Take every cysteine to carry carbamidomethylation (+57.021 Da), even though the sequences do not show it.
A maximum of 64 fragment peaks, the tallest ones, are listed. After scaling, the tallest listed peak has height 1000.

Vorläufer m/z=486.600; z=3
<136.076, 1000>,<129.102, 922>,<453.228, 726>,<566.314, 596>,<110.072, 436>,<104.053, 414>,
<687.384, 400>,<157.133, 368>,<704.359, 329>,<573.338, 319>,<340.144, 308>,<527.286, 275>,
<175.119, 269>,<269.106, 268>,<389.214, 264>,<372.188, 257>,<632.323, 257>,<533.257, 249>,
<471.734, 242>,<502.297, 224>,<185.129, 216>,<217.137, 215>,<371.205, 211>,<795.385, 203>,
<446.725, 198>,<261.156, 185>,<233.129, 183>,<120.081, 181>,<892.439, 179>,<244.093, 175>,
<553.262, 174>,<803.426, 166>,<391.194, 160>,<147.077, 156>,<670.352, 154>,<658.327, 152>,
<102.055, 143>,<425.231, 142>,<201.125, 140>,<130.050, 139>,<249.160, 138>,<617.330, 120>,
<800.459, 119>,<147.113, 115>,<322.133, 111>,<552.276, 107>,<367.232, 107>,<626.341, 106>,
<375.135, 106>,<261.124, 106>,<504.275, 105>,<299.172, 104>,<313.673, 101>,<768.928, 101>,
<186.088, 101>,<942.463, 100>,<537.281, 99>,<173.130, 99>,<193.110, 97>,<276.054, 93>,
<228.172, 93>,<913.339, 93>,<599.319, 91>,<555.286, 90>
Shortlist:
1) LAVNEMLNAIQNK [very high]
Bond coverage: 9 of 12
Protein: Protein/nucleic acid deglycase HchA (hchA, P64312)
Protein positions: 280-292
Observed mass: 1456.778 Da
Residues whose order the peaks leave open: L1-A2, V3-E5
Peaks accounted for: E immonium = 102.055; M immonium = 104.053; y1-H2O = 129.102; y1 = 147.113; a2 = 157.133; b2 = 185.129; y2 = 261.156; int LNA = 299.172; y3-H2O = 371.205; y3-NH3 = 372.188; int NEM = 375.135; y3 = 389.214; y4 = 502.297; b5 = 527.286; y5 = 573.338; b6 = 658.327; y6-NH3 = 670.352; y6 = 687.384; y7 = 800.459
Likely interfering peptide: HMALLPYVKEEQ/3 at m/z 486.59, with y1 = 147.077; b2 = 269.106; b3 = 340.144; b4 = 453.228; y4 = 533.257; b5 = 566.314; y5 = 632.323; y6 = 795.385; y7 = 892.439

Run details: In terms of species, the sample is from Staphylococcus aureus. Experimental condition: material: cytoplasmic proteins; method: label-free nanoLC-MS/MS. Cleaved with trypsin.